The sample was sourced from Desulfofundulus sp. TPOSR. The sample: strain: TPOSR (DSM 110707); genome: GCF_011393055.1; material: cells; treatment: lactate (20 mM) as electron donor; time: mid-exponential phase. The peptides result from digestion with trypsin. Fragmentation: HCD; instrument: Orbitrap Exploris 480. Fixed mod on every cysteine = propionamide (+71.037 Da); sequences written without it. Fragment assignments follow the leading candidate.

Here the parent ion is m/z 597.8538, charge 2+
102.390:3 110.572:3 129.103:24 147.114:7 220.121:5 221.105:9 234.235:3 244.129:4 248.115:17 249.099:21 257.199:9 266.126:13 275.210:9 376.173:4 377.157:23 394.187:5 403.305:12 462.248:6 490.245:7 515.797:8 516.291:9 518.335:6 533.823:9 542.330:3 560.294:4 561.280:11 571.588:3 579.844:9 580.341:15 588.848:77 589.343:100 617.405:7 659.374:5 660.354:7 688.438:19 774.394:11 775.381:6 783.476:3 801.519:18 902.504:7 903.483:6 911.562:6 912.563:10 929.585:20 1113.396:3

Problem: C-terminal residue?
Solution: Lysine, symbol K.

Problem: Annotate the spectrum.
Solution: 129.103 y1-H2O, 147.114 y1, 244.129 internal DK, 248.115 b2-H2O, 249.099 b2-NH3, 257.199 y2-H2O, 266.126 b2, 275.210 y2, 376.173 b3-H2O, 377.157 b3-NH3, 394.187 b3, 403.305 y3, 490.245 b4-NH3, 515.797 b9-H2O^2, 516.291 b9-NH3^2, 518.335 y4, 533.823 y9^2, 560.294 b5-H2O, 561.280 b5-NH3, 588.848 precursor-H2O^2, 589.343 precursor-NH3^2, 617.405 y5, 659.374 b6-H2O, 660.354 b6-NH3, 688.438 y6, 774.394 b7-H2O, 775.381 b7-NH3, 801.519 y7, 903.483 b8-NH3, 912.563 y8-NH3, 929.585 y8

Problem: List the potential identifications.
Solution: QHQIAVDKKK
Chance of being right: 0.99

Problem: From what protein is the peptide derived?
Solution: Large ribosomal subunit protein bL9 (rplI, A0A1M6D412, Desulfofundulus thermosubterraneus), residues 105 to 114.